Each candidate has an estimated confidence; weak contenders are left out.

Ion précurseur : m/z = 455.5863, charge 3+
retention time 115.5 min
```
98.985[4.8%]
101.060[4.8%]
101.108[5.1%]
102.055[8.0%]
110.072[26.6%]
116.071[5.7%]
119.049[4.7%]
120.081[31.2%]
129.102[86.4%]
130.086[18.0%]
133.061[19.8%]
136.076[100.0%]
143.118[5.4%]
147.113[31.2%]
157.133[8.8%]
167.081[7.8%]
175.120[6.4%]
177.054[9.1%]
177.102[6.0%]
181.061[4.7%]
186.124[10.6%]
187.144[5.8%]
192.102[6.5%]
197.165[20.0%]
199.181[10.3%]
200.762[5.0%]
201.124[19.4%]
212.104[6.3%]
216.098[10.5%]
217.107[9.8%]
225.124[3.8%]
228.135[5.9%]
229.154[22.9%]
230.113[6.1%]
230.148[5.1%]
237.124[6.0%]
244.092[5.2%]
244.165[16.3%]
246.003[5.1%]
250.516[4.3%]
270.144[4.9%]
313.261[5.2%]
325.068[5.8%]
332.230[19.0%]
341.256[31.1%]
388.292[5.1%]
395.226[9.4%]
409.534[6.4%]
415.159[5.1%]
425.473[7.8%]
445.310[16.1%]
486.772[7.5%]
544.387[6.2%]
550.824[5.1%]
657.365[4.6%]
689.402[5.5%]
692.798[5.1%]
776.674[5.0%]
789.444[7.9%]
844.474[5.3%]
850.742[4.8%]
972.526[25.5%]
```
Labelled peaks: 147.113 = y1, 332.230 = y2, 445.310 = y3, 544.387 = y4, 972.526 = y8, 486.772 = y8++, 550.824 = y9++, 129.102 = y1-H2O, 130.086 = y1-NH3, 237.124 = a2, 101.108 = imm. K, 102.055 = imm. E, 136.076 = imm. Y
Suggested sequence: YTKPSDEVLK(+57.02)K
Confidence: 0.90
Modifications: carbamidomethylation on K10
Elemental formula: C61H101N15O20
Calculated mass: 1363.7347 Da
Matched intensity: 43%
Protein match: Peptide methionine sulfoxide reductase MsrA/MsrB (msrAB, O25011)
Neutral mass: 1363.737 Da
Stretches of unproven order: Y1-T2, P4-E7

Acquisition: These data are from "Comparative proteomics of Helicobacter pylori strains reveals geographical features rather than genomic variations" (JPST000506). Experimental condition: organism: Helicobacter pylori. The proteins had been digested by trypsin.